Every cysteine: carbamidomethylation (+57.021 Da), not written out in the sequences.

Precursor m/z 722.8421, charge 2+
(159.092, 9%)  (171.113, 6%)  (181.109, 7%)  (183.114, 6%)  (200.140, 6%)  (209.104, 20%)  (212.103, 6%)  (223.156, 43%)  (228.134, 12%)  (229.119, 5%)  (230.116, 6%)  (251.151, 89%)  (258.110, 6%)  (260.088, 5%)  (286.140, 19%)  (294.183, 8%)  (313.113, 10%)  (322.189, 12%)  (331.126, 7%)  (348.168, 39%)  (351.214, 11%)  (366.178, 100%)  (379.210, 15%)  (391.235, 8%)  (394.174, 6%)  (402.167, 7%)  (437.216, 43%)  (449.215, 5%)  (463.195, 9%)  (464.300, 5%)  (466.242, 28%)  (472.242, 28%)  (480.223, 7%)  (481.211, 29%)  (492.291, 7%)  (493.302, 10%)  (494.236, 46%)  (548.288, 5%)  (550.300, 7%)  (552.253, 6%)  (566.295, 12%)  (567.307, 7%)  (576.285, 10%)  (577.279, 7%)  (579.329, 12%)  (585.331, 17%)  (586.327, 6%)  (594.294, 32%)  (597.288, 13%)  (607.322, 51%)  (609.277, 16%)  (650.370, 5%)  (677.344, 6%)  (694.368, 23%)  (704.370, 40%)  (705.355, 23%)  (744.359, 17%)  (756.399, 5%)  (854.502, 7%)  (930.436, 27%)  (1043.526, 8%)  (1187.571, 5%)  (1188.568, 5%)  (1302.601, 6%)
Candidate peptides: {"AADGSIWFSSEFK": 0.90}
Explained intensity: 14%
Bond coverage: 7 of 12
Neutral mass: 1443.670 Da
Order not shown by the fragments: G4-S5, S9-E11, F12-K13
Peak labels: y10++ (594.294), y7 (930.436), y6 (744.359), y5 (597.288), Imm-W (159.092), y2 (294.183), y8 (1043.526), b5 (402.167), y11 (1302.601), b3 (258.110), a3 (230.116), y10 13C (1188.568), y10 (1187.571)

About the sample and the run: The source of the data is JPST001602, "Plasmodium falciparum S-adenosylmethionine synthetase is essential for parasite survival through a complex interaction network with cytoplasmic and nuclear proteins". The sample: organism: Plasmodium falciparum; strain: NF54; extract: streptavidin pull-down of biotinylated proteins; method: nanoLC-MS/MS Orbitrap Exploris 480 DDA positive mode. Proteolysis: trypsin. MS2 fragmentation method: HCD.